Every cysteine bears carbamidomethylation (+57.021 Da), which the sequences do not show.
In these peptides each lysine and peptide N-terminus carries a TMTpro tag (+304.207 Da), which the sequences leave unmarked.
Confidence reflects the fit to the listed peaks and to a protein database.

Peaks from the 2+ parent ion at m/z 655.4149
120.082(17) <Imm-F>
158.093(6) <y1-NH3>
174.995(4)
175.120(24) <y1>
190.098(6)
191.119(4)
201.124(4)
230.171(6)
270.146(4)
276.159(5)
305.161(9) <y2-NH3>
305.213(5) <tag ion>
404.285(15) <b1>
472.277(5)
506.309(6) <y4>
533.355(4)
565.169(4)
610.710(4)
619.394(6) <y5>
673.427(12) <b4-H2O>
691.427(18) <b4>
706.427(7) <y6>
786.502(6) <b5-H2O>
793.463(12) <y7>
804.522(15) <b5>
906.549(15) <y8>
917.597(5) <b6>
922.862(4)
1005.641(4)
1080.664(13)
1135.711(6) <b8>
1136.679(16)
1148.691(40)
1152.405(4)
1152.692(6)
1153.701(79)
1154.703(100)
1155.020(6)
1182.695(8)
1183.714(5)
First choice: VISSILAFR
Posterior probability: 99%
Molecular formula: C55[13C]7H105N13[15N]2O15
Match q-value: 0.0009
Protein match: Aminoacylase-1 (Acy1, Q99JW2)
Protein positions: 222-230

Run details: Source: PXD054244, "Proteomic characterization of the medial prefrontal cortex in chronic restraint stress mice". The analysed material came from Mus musculus. Digestion enzyme: trypsin. The mass spectrometer was Orbitrap Fusion Lumos.